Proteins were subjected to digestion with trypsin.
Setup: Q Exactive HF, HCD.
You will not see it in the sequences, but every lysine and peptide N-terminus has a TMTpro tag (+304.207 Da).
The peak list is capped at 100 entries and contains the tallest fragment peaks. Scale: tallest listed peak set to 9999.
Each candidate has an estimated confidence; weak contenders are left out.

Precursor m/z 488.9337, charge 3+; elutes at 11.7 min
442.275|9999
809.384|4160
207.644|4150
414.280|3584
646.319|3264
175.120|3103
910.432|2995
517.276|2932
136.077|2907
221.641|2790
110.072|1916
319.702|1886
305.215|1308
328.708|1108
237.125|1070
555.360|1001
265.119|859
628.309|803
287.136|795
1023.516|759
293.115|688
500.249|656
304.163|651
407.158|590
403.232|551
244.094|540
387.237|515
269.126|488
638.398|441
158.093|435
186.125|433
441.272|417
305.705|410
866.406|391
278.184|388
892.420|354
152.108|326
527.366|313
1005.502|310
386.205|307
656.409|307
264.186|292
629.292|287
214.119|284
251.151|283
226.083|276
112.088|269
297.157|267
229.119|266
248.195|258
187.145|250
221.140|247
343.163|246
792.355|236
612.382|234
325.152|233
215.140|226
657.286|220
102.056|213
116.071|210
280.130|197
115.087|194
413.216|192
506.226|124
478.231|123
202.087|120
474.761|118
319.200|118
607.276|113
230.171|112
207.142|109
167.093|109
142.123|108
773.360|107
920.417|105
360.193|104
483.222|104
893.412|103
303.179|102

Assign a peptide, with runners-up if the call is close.
HLTYENVER (near certain, 99%)

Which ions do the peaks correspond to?
102.056 (imm E); 110.072 (imm H); 112.088 (imm R-NH3); 136.077 (imm Y); 158.093 (y1-NH3); 175.120 (y1); 186.125 (int. NV-CO); 187.145 (int. LT-CO); 214.119 (int. NV); 215.140 (int. LT); 221.641 (b1++); 226.083 (int. EN-H2O); 229.119 (int. VE); 237.125 (int. TY-CO); 244.094 (int. EN); 265.119 (int. TY); 278.184 (b2++); 287.136 (y2-NH3); 293.115 (int. YE); 304.163 (y2); 305.215 (cleaved tag); 319.702 (b3-H2O++); 325.152 (int. ENV-H2O); 328.708 (b3++); 343.163 (int. ENV); 386.205 (y3-NH3); 403.232 (y3); 407.158 (int. YEN); 414.280 (a1); 442.275 (b1); 474.761 (b5++); 500.249 (y4-NH3); 506.226 (int. YENV); 517.276 (y4); 527.366 (a2); 555.360 (b2); 628.309 (y5-H2O); 629.292 (y5-NH3); 638.398 (b3-H2O); 646.319 (y5); 656.409 (b3); 792.355 (y6-NH3); 809.384 (y6); 892.420 (y7-H2O); 893.412 (y7-NH3); 910.432 (y7); 1005.502 (y8-H2O); 1023.516 (y8)

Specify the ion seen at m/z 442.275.
For m/z 442.275, the assignment is b1: the first residue (H), charge 1+.

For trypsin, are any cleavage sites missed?
No, none.

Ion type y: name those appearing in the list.
y1, y2, y3, y4, y5, y6, y7 and y8.